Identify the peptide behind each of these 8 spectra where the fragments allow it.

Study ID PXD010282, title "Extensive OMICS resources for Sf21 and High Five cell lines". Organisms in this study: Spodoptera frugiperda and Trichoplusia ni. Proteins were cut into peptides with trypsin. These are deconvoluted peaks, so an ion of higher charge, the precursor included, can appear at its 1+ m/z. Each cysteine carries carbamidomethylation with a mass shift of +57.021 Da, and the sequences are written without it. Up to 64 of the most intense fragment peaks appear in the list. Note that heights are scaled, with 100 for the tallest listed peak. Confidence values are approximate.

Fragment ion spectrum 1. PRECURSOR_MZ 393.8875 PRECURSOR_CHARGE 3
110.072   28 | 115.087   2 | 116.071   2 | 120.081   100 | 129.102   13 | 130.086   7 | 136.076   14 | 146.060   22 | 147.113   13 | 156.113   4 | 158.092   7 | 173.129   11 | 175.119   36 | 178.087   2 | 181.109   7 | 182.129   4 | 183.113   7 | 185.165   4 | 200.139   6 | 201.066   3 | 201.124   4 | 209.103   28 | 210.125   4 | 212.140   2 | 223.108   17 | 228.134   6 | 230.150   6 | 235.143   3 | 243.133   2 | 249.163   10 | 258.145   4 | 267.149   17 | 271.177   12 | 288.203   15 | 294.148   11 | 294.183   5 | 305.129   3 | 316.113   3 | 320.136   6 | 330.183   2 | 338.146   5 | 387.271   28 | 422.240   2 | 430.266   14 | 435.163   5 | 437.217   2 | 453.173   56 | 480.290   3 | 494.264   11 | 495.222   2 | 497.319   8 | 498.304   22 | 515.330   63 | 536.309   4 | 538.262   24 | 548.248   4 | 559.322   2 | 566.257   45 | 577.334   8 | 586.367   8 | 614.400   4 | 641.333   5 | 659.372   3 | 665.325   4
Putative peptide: HAEDLVQVLR (firm)
Assigned peaks:
ion	m/z
y(4)	515.330
b(4)	453.173
b(5)	566.257
y(1)	175.119
imm H	110.072
b(2)	209.103
y(3)	387.271
a(5)	538.262
y(4)-NH3	498.304
y(2)	288.203
y(2)-NH3	271.177
b(9)-H2O(2+)	494.264
y(4)-H2O	497.319
a(2)	181.109
y(1)-NH3	158.092
internal VQ	228.134
b(3)-H2O	320.136
internal VQ-CO	200.139
b(3)	338.146
b(4)-H2O	435.163
y(5)	614.400
b(5)-H2O	548.248
b(6)	665.325
internal AED	316.113

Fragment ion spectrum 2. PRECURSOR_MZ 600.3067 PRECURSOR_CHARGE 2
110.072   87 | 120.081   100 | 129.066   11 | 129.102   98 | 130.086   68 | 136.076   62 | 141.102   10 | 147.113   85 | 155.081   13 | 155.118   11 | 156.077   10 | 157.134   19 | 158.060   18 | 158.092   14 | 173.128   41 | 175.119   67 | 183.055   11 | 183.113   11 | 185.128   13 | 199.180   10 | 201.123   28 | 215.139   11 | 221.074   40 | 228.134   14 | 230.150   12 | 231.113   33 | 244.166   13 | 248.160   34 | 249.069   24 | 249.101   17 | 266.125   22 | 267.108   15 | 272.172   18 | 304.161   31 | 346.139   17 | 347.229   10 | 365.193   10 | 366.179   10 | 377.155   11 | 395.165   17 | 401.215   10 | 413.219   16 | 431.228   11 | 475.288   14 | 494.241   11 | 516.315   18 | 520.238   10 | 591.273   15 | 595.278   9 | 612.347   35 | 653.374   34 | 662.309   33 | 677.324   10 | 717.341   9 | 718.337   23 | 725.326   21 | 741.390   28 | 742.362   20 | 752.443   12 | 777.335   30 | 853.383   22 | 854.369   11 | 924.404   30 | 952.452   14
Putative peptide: [-17.0265]-QFSIEHQVTK (firm)
Assigned peaks:
ion	m/z
imm F	120.081
y(1)-H2O	129.102
imm H	110.072
y(1)	147.113
y(1)-NH3	130.086
y(5)	612.347
y(2)	248.160
a(2)	231.113
y(6)	741.390
b(7)	853.383
b(6)	725.326
internal EHQ	395.165
b(3)	346.139
y(4)	475.288
b(8)	952.452
y(2)-H2O	230.150
internal EHQ-H2O	377.155
y(3)	347.229
internal HQV	365.193

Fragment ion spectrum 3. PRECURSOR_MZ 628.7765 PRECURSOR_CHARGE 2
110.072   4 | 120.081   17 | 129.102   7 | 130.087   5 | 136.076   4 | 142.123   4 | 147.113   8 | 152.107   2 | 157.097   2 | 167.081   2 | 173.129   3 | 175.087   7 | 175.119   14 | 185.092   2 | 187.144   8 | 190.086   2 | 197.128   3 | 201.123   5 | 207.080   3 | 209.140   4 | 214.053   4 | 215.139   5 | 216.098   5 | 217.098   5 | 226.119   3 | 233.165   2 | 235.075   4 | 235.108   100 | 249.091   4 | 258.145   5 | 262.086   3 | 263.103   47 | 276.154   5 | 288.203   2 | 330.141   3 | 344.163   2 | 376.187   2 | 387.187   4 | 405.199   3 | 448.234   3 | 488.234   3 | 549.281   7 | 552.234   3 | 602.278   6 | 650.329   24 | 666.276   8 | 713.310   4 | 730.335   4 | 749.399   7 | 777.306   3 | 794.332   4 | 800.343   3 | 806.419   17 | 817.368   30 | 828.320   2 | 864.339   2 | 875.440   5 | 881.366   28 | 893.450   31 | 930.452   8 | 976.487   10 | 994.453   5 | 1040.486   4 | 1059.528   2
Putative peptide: DFISQNM[+15.9949]EEK (firm)
Assigned peaks:
ion	m/z
a(2)	235.108
b(2)	263.103
y(7)-CH4SO	817.368
y(7)	881.366
imm F	120.081
y(1)	147.113
y(5)	666.276
y(8)-CH4SO	930.452
y(1)-H2O	129.102
y(5)-CH4SO	602.278
y(2)-H2O	258.145
y(8)	994.453
internal IS	201.123
internal SQ	216.098
y(1)-NH3	130.087
y(2)	276.154
y(3)-H2O	387.187
y(6)-CH4SO	730.335
y(6)	794.332
y(4)-CH4SO	488.234
y(4)	552.234
internal NM[+15.9949]	262.086
internal IS-CO	173.129
y(6)-NH3	777.306
y(3)	405.199
internal SQN	330.141
b(3)	376.187
y(7)-NH3	864.339

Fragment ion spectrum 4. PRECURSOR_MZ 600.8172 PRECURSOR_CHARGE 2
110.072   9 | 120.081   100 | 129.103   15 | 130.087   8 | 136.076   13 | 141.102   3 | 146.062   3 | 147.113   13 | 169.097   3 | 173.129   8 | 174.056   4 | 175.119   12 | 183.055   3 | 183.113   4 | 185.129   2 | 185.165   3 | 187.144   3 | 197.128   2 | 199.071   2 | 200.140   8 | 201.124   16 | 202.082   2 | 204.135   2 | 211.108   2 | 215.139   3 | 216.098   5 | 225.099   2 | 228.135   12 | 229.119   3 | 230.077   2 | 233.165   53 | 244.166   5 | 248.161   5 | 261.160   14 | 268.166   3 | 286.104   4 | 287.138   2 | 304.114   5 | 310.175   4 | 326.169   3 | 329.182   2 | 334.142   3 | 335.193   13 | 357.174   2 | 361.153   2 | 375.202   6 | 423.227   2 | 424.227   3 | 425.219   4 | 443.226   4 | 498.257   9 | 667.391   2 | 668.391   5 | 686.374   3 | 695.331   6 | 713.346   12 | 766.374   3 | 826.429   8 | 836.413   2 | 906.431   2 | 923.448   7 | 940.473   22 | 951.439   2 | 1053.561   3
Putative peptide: FLNLNTYSTK (firm)
Assigned peaks:
ion	m/z
imm F	120.081
a(2)	233.165
y(8)	940.473
y(1)-H2O	129.103
b(2)	261.160
y(3)	335.193
y(1)	147.113
imm Y	136.076
y(6)	713.346
internal LN	228.135
y(4)	498.257
y(7)	826.429
internal LN-CO	200.140
y(1)-NH3	130.087
y(8)-NH3	923.448
y(6)-H2O	695.331
b(3)	375.202
y(2)	248.161
internal NT	216.098
internal NLNT	443.226
y(9)	1053.561
internal LNT	329.182
y(6)(2+)	357.174

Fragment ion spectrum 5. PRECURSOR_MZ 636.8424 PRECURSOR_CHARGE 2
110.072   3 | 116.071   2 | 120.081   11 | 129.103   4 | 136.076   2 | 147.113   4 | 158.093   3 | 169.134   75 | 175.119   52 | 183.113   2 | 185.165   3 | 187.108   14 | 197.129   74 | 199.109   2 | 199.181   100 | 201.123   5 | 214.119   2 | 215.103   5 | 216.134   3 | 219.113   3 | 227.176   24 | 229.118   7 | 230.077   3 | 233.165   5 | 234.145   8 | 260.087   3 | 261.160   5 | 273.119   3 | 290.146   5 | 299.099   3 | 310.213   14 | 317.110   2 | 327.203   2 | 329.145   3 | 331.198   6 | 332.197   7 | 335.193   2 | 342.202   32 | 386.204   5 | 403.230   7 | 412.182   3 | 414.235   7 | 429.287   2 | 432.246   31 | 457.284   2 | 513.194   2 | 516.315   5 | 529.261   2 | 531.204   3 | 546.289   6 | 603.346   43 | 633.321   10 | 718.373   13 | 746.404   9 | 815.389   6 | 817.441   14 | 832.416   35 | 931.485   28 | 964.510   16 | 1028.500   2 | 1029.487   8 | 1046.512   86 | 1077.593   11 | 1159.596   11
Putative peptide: IIDVNDSILDR (tentative) or IIDVNDSIIDR (tentative)
I/L variants: identical fragment masses.
Assigned peaks for the leading candidate:
ion	m/z
a(2)	199.181
y(9)	1046.512
y(1)	175.119
y(5)	603.346
y(7)	832.416
b(3)	342.202
y(8)	931.485
b(2)	227.176
internal DV-CO	187.108
y(6)	718.373
y(10)	1159.596
y(9)-NH3	1029.487
internal ID	229.118
y(3)	403.230
y(7)-NH3	815.389
y(2)	290.146
y(3)-NH3	386.204
internal SI	201.123
internal DV	215.103
y(4)	516.315
internal NDS-H2O	299.099
y(2)-NH3	273.119
y(1)-NH3	158.093
internal ND	230.077
internal DVN	329.145
internal VN	214.119
y(9)-H2O	1028.500
internal SI-H2O	183.113
internal NDS	317.110

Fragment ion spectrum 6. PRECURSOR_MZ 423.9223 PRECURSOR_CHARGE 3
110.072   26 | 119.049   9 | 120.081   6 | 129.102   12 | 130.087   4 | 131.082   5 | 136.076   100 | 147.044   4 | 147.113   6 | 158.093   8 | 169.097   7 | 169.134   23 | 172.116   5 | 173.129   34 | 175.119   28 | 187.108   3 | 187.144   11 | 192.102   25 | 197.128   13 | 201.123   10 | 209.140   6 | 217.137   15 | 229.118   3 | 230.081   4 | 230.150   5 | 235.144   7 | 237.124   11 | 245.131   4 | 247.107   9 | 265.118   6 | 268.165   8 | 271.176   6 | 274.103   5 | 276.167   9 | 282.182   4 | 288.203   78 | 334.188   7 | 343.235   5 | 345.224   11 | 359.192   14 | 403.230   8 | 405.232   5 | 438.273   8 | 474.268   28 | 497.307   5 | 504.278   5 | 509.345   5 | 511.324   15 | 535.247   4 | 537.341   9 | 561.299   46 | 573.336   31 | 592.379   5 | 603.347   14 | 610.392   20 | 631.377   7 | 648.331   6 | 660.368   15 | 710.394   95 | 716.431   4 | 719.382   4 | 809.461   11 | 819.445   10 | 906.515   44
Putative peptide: TKLPAVVSADLR (firm)
Protein's organism: Spodoptera frugiperda
Assigned peaks:
ion	m/z
y(2)	288.203
y(5)	561.299
y(4)	474.268
y(1)	175.119
b(6)	610.392
b(5)	511.324
y(6)	660.368
y(1)-NH3	158.093
y(3)	403.230
internal PAV	268.165
y(2)-NH3	271.176
internal SAD	274.103
b(2)	230.150
b(3)	343.235
b(6)-H2O	592.379
internal LPA	282.182

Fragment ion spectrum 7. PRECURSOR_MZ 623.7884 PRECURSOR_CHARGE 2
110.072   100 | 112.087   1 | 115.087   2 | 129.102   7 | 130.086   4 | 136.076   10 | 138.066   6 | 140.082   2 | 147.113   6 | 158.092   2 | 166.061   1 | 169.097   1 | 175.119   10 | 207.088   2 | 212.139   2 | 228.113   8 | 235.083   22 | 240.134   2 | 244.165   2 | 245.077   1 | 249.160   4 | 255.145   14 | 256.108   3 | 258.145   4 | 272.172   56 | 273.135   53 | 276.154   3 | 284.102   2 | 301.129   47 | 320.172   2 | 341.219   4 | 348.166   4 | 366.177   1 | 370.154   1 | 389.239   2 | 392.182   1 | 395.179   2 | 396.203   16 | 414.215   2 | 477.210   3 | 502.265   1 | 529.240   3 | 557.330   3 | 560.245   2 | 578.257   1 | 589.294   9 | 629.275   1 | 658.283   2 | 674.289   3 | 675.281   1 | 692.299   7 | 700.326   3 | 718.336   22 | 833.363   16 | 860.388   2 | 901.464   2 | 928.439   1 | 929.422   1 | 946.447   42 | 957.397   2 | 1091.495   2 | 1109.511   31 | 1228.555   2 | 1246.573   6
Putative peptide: HYLDESTEPR (firm)
Assigned peaks:
ion	m/z
imm H	110.072
y(2)	272.172
a(2)	273.135
b(2)	301.129
y(8)	946.447
y(9)	1109.511
y(6)	718.336
y(7)	833.363
b(3)-H2O	396.203
y(2)-NH3	255.145
y(1)	175.119
imm Y	136.076
y(5)	589.294
precursor	1246.573
b(4)	529.240
y(6)-H2O	700.326
b(3)	414.215
b(5)	658.283
y(1)-NH3	158.092
b(8)-H2O	957.397
y(9)-H2O	1091.495
internal DE	245.077
imm R-NH3	112.087
y(4)	502.265
y(8)-NH3	929.422
y(8)-H2O	928.439
internal YLD	392.182

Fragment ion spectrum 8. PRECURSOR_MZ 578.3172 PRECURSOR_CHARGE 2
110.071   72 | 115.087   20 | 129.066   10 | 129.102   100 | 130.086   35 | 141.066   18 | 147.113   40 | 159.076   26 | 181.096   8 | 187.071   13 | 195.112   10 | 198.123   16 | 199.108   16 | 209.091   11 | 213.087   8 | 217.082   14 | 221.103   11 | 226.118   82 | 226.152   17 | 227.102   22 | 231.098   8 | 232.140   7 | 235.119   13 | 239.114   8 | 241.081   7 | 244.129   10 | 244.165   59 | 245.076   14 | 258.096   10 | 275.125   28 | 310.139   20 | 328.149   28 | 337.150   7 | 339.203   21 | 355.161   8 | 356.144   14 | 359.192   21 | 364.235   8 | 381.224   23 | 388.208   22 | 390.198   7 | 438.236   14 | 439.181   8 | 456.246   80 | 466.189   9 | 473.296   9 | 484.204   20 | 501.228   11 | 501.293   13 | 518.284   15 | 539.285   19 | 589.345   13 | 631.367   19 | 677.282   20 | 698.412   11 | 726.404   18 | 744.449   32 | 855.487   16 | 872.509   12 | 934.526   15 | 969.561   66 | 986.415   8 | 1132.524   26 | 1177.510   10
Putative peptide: GEPQIIHHPK (firm)
Assigned peaks:
ion	m/z
y(1)-H2O	129.102
imm H	110.071
y(8)	969.561
y(2)	244.165
y(1)	147.113
y(1)-NH3	130.086
y(6)	744.449
a(2)	159.076
y(3)	381.224
b(7)(2+)	388.208
internal PQI	339.203
y(5)	631.367
internal PQIIHH	726.404
y(2)-H2O	226.152
y(7)-NH3	855.487
y(4)	518.284
internal PQIIH	589.345
internal IIHH	501.293
b(2)	187.071
y(7)	872.509
internal EPQ	355.161
internal IIH	364.235
internal EPQ-H2O	337.150